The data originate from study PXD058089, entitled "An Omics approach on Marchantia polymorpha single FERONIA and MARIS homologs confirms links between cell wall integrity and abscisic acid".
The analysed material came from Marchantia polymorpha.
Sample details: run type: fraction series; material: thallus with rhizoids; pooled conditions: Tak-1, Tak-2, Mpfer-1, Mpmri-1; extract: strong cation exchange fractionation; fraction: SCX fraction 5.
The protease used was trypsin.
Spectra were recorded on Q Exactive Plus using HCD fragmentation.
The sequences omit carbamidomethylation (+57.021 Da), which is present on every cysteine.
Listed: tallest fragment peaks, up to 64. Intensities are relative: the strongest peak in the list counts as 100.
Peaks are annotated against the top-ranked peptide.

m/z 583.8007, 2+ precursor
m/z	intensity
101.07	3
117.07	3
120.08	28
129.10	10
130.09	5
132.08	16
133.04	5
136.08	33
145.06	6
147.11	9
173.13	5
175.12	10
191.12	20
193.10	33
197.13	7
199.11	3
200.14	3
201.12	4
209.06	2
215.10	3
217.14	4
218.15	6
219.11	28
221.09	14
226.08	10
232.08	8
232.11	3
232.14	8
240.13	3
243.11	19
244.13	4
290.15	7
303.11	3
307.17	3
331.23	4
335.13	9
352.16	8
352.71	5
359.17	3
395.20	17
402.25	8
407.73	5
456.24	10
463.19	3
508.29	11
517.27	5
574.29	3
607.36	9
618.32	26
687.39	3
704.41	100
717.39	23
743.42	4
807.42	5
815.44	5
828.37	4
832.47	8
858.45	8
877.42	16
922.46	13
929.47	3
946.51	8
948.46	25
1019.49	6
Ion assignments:
175.12	y1 +R
232.14	y2 +G
395.20	y3 +Y
508.29	y4 +I
607.36	y5 +V
704.41	y6 +P
352.71	y6²⁺
832.47	y7 +Q
946.51	y8 +N
221.09	b2 +GY
335.13	b3 +N
463.19	b4 +Q
815.44	y7-NH3
193.10	a2
197.13	int. PV
243.11	int. NQ
101.07	immonium Q
136.08	immonium Y
Peptide call: GYNQPVIYGR (99%)
PTMs: none
Molecular formula: C53H79N15O15
Precursor error: -1.0 ppm
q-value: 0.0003
Order not shown by the fragments: G1-Y2